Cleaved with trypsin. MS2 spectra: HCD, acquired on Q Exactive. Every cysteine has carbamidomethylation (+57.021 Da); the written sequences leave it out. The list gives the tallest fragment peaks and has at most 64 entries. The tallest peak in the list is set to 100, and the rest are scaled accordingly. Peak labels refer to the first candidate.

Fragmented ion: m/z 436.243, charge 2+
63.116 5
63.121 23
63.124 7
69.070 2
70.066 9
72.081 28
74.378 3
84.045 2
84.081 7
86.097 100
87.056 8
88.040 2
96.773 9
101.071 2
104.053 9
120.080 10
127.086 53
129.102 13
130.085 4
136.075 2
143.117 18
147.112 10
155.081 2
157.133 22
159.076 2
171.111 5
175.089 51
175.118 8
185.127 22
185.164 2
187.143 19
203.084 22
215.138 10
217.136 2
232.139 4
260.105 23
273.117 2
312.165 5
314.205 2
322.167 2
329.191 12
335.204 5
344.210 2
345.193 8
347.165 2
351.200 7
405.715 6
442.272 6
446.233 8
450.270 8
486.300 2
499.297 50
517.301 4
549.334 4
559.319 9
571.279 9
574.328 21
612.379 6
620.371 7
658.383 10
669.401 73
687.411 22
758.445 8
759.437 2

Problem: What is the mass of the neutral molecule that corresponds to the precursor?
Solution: 870.471 Da, found by subtracting 1.00728 from the m/z and multiplying the difference by 2.

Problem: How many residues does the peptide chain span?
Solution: The peptide is 9 residues long.

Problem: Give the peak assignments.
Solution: 70.066 immonium P | 86.097 immonium L/I | 104.053 immonium M | 127.086 internal GP-CO | 143.117 internal GI-CO | 155.081 internal GP | 171.111 internal GI | 175.089 a2 | 175.118 y1 | 203.084 b2 | 260.105 b3 | 312.165 y3-NH3 | 329.191 y3 | 335.204 y7++ | 442.272 y4 | 499.297 y5 | 612.379 y6 | 669.401 y7

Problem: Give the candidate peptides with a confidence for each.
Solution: AMGIGIGPR - 0.99